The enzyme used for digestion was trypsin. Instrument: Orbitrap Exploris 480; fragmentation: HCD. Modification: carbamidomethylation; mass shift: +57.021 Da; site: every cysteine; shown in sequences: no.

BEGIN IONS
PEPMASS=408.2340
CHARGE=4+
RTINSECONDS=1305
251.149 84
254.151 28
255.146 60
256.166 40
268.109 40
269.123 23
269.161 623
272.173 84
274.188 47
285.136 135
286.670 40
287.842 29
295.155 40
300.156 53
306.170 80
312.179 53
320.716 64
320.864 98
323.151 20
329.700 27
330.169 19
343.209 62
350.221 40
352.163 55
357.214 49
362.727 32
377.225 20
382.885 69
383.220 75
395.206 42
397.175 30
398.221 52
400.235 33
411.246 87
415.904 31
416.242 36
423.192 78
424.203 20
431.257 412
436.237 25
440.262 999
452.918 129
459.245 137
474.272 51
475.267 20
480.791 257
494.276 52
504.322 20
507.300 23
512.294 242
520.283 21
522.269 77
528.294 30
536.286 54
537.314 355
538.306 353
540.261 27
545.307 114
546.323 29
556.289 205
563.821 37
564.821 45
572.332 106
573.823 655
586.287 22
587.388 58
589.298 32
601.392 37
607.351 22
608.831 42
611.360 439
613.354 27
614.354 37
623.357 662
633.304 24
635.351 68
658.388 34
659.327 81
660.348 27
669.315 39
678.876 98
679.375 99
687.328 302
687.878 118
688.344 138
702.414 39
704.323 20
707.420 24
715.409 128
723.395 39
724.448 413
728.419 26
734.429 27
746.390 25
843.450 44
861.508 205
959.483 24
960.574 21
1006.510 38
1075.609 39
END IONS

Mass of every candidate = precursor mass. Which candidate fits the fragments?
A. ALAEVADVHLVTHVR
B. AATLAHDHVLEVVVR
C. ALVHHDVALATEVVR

A, i.e. ALAEVADVHLVTHVR.

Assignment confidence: very strong
Fragment matches: 623.357 = y11 2+ | 573.823 = y10 2+ | 611.360 = y5 | 724.448 = y6 | 431.257 = y7 2+ | 538.306 = y9 2+ | 480.791 = y8 2+ | 512.294 = y4 | 861.508 = y7 | 452.918 = b13 3+ | 687.878 = y12 2+ | 679.375 = y12-NH3 2+ | 320.864 = y8 3+ | 678.876 = b13 2+ | 411.246 = y3 | 251.149 = int HL | 383.220 = y10 3+ 13C | 382.885 = y10 3+ | 352.163 = int DVH | 300.156 = int AEV | 274.188 = y2 | 564.821 = y10-H2O 2+ | 256.166 = b3 | 350.221 = int VHL | 1075.609 = y9 | 723.395 = y13 2+ | 614.354 = y11-H2O 2+ | 416.242 = y11 3+ 13C | 362.727 = y6 2+ | 415.904 = y11 3+ | 287.842 = y7 3+ | 707.420 = y6-NH3 | 960.574 = y8
Likely interfering peptide: FHLTGMPPAPR, charge 3, m/z 408.55; its peaks: 272.173 = y2 | 285.136 = b2 | 343.209 = y3 | 398.221 = b3 | 440.262 = y4 | 537.314 = y5 | 556.289 = b5 | 687.328 = b6